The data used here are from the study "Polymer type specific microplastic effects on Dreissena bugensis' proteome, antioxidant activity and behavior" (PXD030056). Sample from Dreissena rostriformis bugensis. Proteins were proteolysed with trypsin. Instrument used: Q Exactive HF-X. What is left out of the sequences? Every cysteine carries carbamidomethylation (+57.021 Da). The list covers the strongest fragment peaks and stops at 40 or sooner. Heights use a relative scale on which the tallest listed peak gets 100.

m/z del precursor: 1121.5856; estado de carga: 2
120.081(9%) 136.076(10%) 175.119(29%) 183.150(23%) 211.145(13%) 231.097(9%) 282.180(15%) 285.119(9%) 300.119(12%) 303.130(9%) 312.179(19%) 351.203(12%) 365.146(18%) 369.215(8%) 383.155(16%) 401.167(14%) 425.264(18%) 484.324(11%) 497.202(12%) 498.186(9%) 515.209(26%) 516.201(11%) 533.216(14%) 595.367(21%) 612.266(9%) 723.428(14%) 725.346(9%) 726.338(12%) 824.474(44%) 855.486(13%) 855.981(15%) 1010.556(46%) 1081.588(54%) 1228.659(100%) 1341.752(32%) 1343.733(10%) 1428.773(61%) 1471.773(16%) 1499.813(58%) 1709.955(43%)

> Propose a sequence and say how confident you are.
ETSTNPIASIFAWTQGLLHR
Certainty: high

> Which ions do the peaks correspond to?
175.119  y1
312.179  y2
425.264  y3
595.367  y5
723.428  y6
824.474  y7
1010.556  y8
1081.588  y9
1228.659  y10
1341.752  y11
1428.773  y12
1499.813  y13
1709.955  y15
855.486  y15^2
231.097  b2
533.216  b5
300.119  b3-H2O
401.167  b4-H2O
515.209  b5-H2O
516.201  b5-NH3
612.266  b6-H2O
725.346  b7-H2O
726.338  b7-NH3
183.150  int. PI-CO
211.145  int. PI
282.180  int. PIA
285.119  int. STN-H2O
303.130  int. STN
369.215  int. PIAS
120.081  immonium F
855.981  y15^2 13C